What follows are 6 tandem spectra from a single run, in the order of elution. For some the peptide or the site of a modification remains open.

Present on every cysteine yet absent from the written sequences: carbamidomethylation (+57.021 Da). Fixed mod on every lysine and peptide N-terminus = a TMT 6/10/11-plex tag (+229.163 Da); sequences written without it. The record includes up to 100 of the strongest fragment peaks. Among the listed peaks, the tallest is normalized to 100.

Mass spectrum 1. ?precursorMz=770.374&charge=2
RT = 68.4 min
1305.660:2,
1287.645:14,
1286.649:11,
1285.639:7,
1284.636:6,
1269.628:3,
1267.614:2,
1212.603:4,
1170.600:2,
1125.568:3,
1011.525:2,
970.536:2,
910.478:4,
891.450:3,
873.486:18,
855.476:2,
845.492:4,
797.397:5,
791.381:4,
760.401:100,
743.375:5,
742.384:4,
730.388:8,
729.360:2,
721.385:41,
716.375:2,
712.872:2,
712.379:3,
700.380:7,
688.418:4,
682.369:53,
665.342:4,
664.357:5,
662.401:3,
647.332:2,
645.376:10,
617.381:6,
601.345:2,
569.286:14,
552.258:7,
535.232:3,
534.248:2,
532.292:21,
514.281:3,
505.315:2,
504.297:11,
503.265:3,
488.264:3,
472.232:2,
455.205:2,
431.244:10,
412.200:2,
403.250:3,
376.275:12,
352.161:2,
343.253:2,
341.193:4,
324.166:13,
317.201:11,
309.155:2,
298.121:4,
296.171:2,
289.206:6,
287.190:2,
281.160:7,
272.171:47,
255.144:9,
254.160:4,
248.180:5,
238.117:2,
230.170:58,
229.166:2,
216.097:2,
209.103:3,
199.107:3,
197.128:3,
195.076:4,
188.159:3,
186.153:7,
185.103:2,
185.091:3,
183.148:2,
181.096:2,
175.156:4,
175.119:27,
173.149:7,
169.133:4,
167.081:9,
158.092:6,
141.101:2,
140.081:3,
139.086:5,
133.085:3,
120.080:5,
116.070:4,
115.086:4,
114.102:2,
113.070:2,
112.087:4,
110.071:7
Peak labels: 175.119 (y1 +R) | 272.171 (y2 +P) | 317.201 (b1 +S) | 431.244 (b2 +N) | 532.292 (b3 +T) | 645.376 (b4 +I) | 760.401 (b5 +D) | 873.486 (b6 +L) | 970.536 (b7 +P) | 158.092 (y1-NH3) | 254.160 (y2-H2O) | 255.144 (y2-NH3) | 341.193 (y3-H3PO4) | 472.232 (y4-H3PO4) | 569.286 (y5-H3PO4) | 682.369 (y6-H3PO4) | 797.397 (y7-H3PO4) | 910.478 (y8-H3PO4) | 1011.525 (y9-H3PO4) | 1125.568 (y10-H3PO4) | 514.281 (b3-H2O) | 742.384 (b5-H2O) | 743.375 (b5-NH3) | 855.476 (b6-H2O) | 1170.600 (b9-H3PO4) | 289.206 (a1) | 403.250 (a2) | 504.297 (a3) | 617.381 (a4) | 845.492 (a6) | 721.385 (precursor-H3PO4++) | 216.097 (int NT) | 112.087 (R-NH3 immonium) | 230.170 (tag ion)
Proposed sequence: SNTIDLPMS[+79.9663]PR
Confidence in the match: 0.99
Runners-up: nothing close
Modified residues: phosphorylation on S9; Formula: C59[13C]4H108N16[15N]O23PS; Monoisotopic mass: 1538.7367 Da; Intensity explained: 65%

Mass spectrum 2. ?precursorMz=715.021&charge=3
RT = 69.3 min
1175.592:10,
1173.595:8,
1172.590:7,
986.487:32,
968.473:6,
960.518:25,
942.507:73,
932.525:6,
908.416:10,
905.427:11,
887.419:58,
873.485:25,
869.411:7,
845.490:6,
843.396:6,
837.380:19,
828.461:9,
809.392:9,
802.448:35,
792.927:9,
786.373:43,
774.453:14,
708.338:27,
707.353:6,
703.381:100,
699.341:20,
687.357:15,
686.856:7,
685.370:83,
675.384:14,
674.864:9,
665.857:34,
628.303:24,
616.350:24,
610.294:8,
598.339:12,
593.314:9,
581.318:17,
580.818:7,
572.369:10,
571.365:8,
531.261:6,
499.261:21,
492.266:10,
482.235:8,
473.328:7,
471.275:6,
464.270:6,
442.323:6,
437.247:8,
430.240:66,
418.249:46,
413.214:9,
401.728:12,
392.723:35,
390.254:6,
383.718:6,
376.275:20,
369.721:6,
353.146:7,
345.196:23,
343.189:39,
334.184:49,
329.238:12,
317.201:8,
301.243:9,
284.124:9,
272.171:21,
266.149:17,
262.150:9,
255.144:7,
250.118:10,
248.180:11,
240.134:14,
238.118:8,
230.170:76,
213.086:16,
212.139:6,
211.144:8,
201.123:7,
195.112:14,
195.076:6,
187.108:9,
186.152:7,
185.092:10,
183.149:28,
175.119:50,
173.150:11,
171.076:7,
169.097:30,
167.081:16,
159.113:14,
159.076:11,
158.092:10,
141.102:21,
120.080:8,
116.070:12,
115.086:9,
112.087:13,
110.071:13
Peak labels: 175.119 (y1 +R) | 262.150 (y2 +S) | 430.240 (y4 +PA) | 317.201 (b1 +S) | 418.249 (b2 +T) | 616.350 (b4 +PT) | 703.381 (b5 +S) | 802.448 (b6 +V) | 873.485 (b7 +A) | 960.518 (b8 +S) | 158.092 (y1-NH3) | 413.214 (y4-NH3) | 499.261 (y5-H3PO4) | 628.303 (y6-H3PO4) | 699.341 (y7-H3PO4) | 786.373 (y8-H3PO4) | 887.419 (y9-H3PO4) | 986.487 (y10-H3PO4) | 1172.590 (y12-H3PO4) | 598.339 (b4-H2O) | 685.370 (b5-H2O) | 942.507 (b8-H2O) | 390.254 (a2) | 675.384 (a5) | 774.453 (a6) | 845.490 (a7) | 932.525 (a8) | 141.102 (int PA-CO) | 159.076 (int AS) | 159.113 (int SV-CO) | 169.097 (int PA) | 187.108 (int SV) | 201.123 (int VT) | 112.087 (R-NH3 immonium) | 230.170 (tag ion) | 1173.595 (y12-H3PO4 M+1)
Proposed sequence: STPTSVASVVTSAES[+79.9663]PASR
Confidence in the match: 0.99
Runners-up: nothing close
Modified residues: phosphorylation on S15; Formula: C83[13C]4H149N23[15N]O36P; Monoisotopic mass: 2142.0408 Da; Intensity explained: 56%

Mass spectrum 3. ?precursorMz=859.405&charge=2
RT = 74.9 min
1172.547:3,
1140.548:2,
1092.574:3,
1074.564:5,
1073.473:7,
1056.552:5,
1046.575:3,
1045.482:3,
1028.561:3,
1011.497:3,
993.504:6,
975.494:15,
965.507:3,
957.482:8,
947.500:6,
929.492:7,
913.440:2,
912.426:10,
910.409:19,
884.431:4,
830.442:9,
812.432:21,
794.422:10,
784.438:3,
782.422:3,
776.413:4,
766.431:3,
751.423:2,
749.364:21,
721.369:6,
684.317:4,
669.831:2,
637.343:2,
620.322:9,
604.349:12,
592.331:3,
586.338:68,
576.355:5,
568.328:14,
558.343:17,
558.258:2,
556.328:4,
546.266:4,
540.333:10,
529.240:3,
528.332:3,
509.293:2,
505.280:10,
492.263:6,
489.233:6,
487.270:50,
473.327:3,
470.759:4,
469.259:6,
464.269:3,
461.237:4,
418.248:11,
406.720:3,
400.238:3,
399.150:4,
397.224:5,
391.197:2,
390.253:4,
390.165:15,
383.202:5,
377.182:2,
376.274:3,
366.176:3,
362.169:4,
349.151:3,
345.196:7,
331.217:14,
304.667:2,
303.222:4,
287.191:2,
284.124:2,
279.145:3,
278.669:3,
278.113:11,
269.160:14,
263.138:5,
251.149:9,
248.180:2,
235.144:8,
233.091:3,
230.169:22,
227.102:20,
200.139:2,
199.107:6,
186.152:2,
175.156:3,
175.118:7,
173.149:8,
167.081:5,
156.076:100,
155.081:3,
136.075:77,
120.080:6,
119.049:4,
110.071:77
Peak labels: 156.076 (y1 +H) | 269.160 (y2 +L) | 383.202 (y3 +N) | 546.266 (y4 +Y) | 331.217 (b1 +T) | 418.248 (b2 +S) | 684.317 (b4 +S[+79.9663]V) | 910.409 (b6 +PE) | 1073.473 (b7 +Y) | 1172.547 (b8 +V) | 251.149 (y2-H2O) | 366.176 (y3-NH3) | 529.240 (y4-NH3) | 400.238 (b2-H2O) | 487.270 (b3-H3PO4) | 586.338 (b4-H3PO4) | 812.432 (b6-H3PO4) | 975.494 (b7-H3PO4) | 1074.564 (b8-H3PO4) | 303.222 (a1) | 390.253 (a2) | 1045.482 (a7) | 199.107 (int PE-CO) | 227.102 (int PE) | 235.144 (int YV-CO) | 263.138 (int YV) | 278.113 (int YN) | 377.182 (int VYN) | 390.165 (int PEY) | 391.197 (int YNL) | 489.233 (int VPEY) | 110.071 (H immonium) | 136.075 (Y immonium) | 230.169 (tag ion)
Proposed sequence: TSS[+79.9663]VPEYVYNLH
Confidence in the match: 0.98
Runners-up: nothing close
Modified residues: phosphorylation on S3; Formula: C72[13C]4H114N16[15N]O26P; Monoisotopic mass: 1716.7963 Da; Intensity explained: 65%

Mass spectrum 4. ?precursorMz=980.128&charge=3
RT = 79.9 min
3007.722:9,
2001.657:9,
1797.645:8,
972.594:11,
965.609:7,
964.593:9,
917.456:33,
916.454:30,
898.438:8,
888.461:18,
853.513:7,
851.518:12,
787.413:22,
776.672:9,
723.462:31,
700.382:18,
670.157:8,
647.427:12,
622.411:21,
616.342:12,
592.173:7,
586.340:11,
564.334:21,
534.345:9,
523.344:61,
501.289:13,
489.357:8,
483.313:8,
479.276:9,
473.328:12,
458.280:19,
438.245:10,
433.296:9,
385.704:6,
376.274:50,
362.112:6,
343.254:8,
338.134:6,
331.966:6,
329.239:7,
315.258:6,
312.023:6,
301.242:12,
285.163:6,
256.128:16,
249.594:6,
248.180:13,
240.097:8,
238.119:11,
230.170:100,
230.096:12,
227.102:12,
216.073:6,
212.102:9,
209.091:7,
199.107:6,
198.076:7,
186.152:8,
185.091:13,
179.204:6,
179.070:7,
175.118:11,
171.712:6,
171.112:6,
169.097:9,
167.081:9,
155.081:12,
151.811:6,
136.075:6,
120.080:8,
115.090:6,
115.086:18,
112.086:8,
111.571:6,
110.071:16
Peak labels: 376.274 (y1 +K) | 523.344 (y2 +F) | 622.411 (y3 +V) | 723.462 (y4 +T) | 851.518 (y5 +Q) | 964.593 (y6 +L) | 329.239 (b1 +V) | 458.280 (b2 +E) | 586.340 (b3 +Q) | 700.382 (b4 +N) | 787.413 (b5 +S) | 916.454 (b6 +E) | 898.438 (b6-H2O) | 301.242 (a1) | 888.461 (a6) | 120.080 (F immonium) | 230.170 (tag ion) | 917.456 (b6 M+1)
Proposed sequence: VEQNSEPCAGS[+79.9663]SSESDLQTVFK with an M+1 precursor
Confidence in the match: 0.25
Runners-up: VEQNSEPCAGSSSES[+79.9663]DLQTVFK with an M+1 precursor, probability 0.25; VEQNSEPCAGSS[+79.9663]SESDLQTVFK with an M+1 precursor, probability 0.25; VEQNSEPCAGSSS[+79.9663]ESDLQTVFK with an M+1 precursor, probability 0.20

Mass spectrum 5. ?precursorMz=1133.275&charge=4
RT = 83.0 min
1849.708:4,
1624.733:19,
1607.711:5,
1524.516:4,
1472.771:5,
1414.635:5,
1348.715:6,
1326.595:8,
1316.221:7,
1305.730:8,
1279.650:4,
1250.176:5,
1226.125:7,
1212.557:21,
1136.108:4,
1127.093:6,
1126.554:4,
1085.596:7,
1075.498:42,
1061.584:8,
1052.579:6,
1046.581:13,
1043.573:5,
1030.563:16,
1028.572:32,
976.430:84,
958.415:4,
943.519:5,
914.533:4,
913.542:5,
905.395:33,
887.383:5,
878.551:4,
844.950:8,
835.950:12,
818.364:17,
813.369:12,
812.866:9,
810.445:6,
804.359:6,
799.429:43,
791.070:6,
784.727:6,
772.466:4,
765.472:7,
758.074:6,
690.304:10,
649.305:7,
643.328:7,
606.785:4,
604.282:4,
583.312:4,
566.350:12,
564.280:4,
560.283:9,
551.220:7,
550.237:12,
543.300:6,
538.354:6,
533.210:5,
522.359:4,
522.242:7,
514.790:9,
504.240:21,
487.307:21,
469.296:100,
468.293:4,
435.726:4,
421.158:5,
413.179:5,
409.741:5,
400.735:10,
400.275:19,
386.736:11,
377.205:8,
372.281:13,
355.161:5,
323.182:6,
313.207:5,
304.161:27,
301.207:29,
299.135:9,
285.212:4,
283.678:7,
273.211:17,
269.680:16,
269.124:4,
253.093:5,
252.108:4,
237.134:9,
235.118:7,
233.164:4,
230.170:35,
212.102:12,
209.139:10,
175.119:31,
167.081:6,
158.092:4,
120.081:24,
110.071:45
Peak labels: 175.119 (y1 +R) | 304.161 (y2 +E) | 504.240 (y4 +AE) | 690.304 (y6 +GE) | 818.364 (y8 +GA) | 905.395 (y9 +S) | 976.430 (y10 +A) | 1075.498 (y11 +V) | 1212.557 (y12 +H) | 606.785 (y12++) | 1326.595 (y13 +N) | 1624.733 (y16 +PNS) | 812.866 (y16++) | 301.207 (b1 +A) | 400.275 (b2 +V) | 1126.554 (b8) | 158.092 (y1-NH3) | 887.383 (y9-H2O) | 958.415 (y10-H2O) | 1607.711 (y16-NH3) | 804.359 (y16-NH3++) | 469.296 (b3-H3PO4) | 566.350 (b4-H3PO4) | 400.735 (b6-H3PO4++) | 913.542 (b7-H3PO4) | 1028.572 (b8-H3PO4) | 514.790 (b8-H3PO4++) | 1085.596 (b9-H3PO4) | 543.300 (b9-H3PO4++) | 810.445 (b14-H3PO4++) | 273.211 (a1) | 372.281 (a2) | 209.139 (int HV-CO) | 212.102 (int PN) | 235.118 (int PH) | 237.134 (int HV) | 252.108 (int NH) | 299.135 (int PNS) | 413.179 (int PNSN) | 421.158 (int PRS[+79.9663]) | 550.237 (int PNSNH) | 560.283 (int PPHLD) | 649.305 (int PNSNHV) | 110.071 (H immonium) | 120.081 (F immonium) | 230.170 (tag ion) | 813.369 (y16++ M+1)
Proposed sequence: AVS[+79.9663]PPHLDGPPSPRS[+79.9663]PVIGS[+79.9663]EVFLPNSNHVASGAGEAEER
Confidence in the match: 0.50
Runners-up: AVS[+79.9663]PPHLDGPPS[+79.9663]PRS[+79.9663]PVIGSEVFLPNSNHVASGAGEAEER, probability 0.35; AVS[+79.9663]PPHLDGPPS[+79.9663]PRSPVIGS[+79.9663]EVFLPNSNHVASGAGEAEER, probability 0.10

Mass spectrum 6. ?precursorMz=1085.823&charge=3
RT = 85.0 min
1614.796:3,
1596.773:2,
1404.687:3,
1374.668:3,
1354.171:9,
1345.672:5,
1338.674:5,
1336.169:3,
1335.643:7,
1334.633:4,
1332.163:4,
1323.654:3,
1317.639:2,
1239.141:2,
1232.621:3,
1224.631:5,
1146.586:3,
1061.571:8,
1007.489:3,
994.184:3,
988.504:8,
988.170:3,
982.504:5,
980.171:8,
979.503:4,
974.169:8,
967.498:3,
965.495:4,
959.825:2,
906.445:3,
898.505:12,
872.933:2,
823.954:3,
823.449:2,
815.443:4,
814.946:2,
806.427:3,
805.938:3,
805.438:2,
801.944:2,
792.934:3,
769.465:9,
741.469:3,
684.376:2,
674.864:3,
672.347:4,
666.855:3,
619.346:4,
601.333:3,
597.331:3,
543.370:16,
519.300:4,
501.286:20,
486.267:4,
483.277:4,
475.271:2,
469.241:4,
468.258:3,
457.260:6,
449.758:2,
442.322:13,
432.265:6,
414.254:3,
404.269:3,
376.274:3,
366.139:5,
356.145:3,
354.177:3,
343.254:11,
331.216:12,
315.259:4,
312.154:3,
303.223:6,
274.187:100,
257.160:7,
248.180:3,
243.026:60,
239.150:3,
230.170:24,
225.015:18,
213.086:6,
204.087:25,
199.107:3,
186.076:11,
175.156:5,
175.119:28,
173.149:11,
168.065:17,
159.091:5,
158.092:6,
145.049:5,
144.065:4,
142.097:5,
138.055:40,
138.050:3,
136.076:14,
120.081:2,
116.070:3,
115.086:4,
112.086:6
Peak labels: 175.119 (y1 +R) | 274.187 (y2 +V) | 486.267 (y4 +PD) | 672.347 (y5 +W) | 906.445 (y7 +FS) | 1007.489 (y8 +T) | 1334.633 (y11 +PTE) | 331.216 (b1 +T) | 432.265 (b2 +T) | 158.092 (y1-NH3) | 257.160 (y2-NH3) | 468.258 (y4-H2O) | 469.241 (y4-NH3) | 414.254 (b2-H2O) | 501.286 (b3-H3PO4) | 303.223 (a1) | 404.269 (a2) | 312.154 (int PDV) | 112.086 (R-NH3 immonium) | 120.081 (F immonium) | 159.091 (W immonium) | 230.170 (tag ion)
Proposed sequence: TTS[+79.9663]PGGRPSARS[+79.9663]PLS[+79.9663]PTETFSWPDVR
Confidence in the match: 0.50
Runners-up: TTSPGGRPS[+79.9663]ARS[+79.9663]PLS[+79.9663]PTETFSWPDVR, probability 0.15; TTS[+79.9663]PGGRPS[+79.9663]ARSPLS[+79.9663]PTETFSWPDVR, probability 0.10; TTS[+79.9663]PGGRPS[+79.9663]ARS[+79.9663]PLSPTETFSWPDVR, probability 0.05

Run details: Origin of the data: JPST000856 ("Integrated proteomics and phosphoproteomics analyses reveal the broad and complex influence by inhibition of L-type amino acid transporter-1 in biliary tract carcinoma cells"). Sampled organism(s): Homo sapiens. Proteins were digested with trypsin. Note that the instrument was Q Exactive.